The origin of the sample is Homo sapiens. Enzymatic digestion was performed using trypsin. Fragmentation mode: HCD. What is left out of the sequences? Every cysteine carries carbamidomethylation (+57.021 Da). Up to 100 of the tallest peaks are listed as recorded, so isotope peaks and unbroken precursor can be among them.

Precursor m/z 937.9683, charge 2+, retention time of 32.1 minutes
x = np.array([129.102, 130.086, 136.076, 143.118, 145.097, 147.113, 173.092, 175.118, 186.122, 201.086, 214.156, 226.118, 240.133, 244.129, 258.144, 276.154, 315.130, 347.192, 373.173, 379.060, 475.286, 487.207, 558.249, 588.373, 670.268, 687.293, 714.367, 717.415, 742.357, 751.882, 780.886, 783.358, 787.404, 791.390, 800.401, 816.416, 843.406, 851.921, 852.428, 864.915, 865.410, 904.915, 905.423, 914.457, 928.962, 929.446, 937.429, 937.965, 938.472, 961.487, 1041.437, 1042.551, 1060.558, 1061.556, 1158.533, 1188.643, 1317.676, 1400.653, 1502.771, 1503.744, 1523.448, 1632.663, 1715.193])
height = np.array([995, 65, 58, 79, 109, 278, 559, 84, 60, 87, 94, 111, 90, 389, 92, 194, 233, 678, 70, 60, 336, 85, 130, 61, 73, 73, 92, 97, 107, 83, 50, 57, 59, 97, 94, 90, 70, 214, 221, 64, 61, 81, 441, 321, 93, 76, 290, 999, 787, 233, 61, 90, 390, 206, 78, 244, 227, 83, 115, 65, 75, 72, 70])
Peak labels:
* 147.113 = y1+
* 276.154 = y2+
* 347.192 = y3+
* 475.286 = y4+
* 588.373 = y5+
* 717.415 = y6+
* 961.487 = y8+
* 1060.558 = y9+
* 1188.643 = y10+
* 1317.676 = y11+
* 1502.771 = y13+
* 751.882 = y13++
* 816.416 = y14++
* 851.921 = y15++
* 173.092 = b2+
* 244.129 = b3+
* 373.173 = b4+
* 487.207 = b5+
* 558.249 = b6+
* 687.293 = b7+
* 914.457 = b9+
* 1158.533 = b11+
* 1400.653 = b13+
* 800.401 = b15++
* 864.915 = b16++
* 129.102 = y1-H2O+
* 130.086 = y1-NH3+
* 258.144 = y2-H2O+
* 1042.551 = y9-H2O+
* 843.406 = y15-NH3++
* 226.118 = b3-H2O+
* 670.268 = b7-NH3+
* 791.390 = b15-H2O++
* 145.097 = a2+
* 928.962 = parent-H2O++
* 929.446 = parent-NH3++
* 937.965 = parent++
* 201.086 = internal AE
* 315.130 = internal AEN
* 852.428 = y15++ isotope
* 865.410 = b16++ isotope
* 938.472 = parent++ isotope
* 1061.556 = y9+ isotope
First choice: TAAENAEKVEDELKAEK, high
Precursor error: -2.6 ppm; Matched intensity: 83%; From protein: Leucine-rich repeat flightless-interacting protein 2 (LRRFIP2, Q9Y608); Location: 663-679; Observed mass: 1873.922 Da; Residues whose order the peaks leave open: T1-A2, E10-D11